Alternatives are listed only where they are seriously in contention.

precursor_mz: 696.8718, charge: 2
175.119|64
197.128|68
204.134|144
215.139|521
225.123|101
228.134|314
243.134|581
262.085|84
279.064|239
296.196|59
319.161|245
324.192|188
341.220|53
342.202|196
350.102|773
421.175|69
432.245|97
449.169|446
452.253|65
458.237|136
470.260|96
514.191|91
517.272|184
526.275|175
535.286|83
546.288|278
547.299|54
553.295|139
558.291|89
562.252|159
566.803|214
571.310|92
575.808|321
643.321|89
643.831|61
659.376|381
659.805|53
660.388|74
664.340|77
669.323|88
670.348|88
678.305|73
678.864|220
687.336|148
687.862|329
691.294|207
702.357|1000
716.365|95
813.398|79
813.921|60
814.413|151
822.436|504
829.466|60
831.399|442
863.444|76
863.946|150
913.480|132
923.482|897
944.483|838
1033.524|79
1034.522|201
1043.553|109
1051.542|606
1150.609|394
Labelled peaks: 204.13 (y2), 319.16 (y3), 432.25 (y4), 546.29 (y5), 659.38 (y6), 822.44 (y7), 923.48 (y8), 1051.54 (y9), 526.28 (y9^2+), 1150.61 (y10), 575.81 (y10^2+), 243.13 (b2), 342.20 (b3), 470.26 (b4), 571.31 (b5), 1033.52 (y9-H2O), 1034.52 (y9-NH3), 517.27 (y9-H2O^2+), 566.80 (y10-H2O^2+), 225.12 (b2-H2O), 324.19 (b3-H2O), 452.25 (b4-H2O), 553.30 (b5-H2O), 716.37 (b6-H2O), 215.14 (a2), 687.86 (prec-H2O^2+), 228.13 (int VQ), 341.22 (int IVQ)
Assignment: EIVQTYLNIDGK, probability 0.99
Chemical formula: C62H101N15O21 | Calculated mass: 1391.7296 Da | Matched intensity: 53% | Order not fixed by the main ion series: E1-I2, G11-K12

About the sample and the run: Conditions of this sample: run type: standard. Method used for fragmentation: HCD. Material: synthetic peptides.